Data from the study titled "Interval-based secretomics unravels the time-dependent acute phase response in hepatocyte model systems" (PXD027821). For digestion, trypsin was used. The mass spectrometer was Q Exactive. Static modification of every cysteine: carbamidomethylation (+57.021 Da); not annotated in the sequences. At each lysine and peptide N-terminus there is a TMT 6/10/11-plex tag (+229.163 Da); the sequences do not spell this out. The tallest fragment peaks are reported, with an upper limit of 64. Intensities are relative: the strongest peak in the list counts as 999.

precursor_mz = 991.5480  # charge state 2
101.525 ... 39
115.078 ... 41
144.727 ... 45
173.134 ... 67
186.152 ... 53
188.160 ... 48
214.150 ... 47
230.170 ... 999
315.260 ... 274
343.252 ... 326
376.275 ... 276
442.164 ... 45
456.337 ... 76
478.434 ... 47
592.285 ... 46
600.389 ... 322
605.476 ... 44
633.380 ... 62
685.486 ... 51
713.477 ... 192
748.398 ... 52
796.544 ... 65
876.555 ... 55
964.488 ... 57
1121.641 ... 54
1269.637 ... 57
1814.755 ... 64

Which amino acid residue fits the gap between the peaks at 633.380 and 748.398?
They sit 115.018 apart, and that matches aspartate (D) (residue mass 115.027).

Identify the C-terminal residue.
That is lysine (K).

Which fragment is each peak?
376.275 -> y1, 633.380 -> y3, 748.398 -> y4, 964.488 -> y6, 1269.637 -> y9, 343.252 -> b1, 456.337 -> b2, 600.389 -> b4, 713.477 -> b5, 876.555 -> b6, 315.260 -> a1, 230.170 -> whole tag

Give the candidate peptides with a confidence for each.
ILGSLYAASEDQEK
How sure: 0.99

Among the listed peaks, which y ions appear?
y1, y3, y4, y6 and y9.